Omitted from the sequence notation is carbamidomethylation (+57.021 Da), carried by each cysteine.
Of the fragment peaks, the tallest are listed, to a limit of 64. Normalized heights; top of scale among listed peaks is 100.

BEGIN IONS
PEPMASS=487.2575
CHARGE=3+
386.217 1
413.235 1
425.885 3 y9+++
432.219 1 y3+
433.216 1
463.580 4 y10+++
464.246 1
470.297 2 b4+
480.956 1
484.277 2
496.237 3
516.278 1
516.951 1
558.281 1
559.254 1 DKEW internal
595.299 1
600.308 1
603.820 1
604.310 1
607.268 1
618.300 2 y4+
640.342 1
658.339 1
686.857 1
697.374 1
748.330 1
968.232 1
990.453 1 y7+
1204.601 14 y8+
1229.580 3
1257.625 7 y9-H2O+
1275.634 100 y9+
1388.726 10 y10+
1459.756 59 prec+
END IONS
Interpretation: ALAK[hydroxyisobutyryl]DKEWQER, probability 0.80
Observed mass: 1458.751 Da

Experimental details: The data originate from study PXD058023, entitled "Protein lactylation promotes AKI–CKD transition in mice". This one is from Mus musculus. Sample conditions: material: kidney. Proteolytic enzyme: trypsin. Instrument: timsTOF Pro. Fragment m/z values are singly charged equivalents where a charge could be assigned, and as recorded otherwise.